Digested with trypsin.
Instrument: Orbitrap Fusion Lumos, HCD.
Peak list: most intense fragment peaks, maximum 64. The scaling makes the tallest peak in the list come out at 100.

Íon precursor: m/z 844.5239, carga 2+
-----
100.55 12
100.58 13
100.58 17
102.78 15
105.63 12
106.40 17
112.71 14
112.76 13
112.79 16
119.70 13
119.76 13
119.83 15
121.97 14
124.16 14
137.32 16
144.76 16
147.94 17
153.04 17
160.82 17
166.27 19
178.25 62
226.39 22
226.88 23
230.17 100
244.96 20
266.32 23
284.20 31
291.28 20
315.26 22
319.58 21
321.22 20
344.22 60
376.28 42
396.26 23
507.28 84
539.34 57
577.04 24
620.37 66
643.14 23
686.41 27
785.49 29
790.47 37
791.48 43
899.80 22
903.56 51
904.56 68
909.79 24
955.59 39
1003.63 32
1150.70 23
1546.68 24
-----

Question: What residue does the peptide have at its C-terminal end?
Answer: Lysine, written K.

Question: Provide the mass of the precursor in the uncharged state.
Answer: Neutral mass: 1687.033 Da; formula: (m/z − 1.00728) × 2.

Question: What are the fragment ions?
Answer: y1 = 376.28, y2 = 539.34, y3 = 686.41, y4 = 785.49, y6 = 955.59, b1 = 344.22, b2 = 507.28, b3 = 620.37, b5 = 790.47, b6 = 903.56, int. LLG = 284.20, cleaved tag = 230.17

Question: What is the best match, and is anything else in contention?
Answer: [TMT6plex]-NYLLGLVFYK[TMT6plex]
Probability: 99%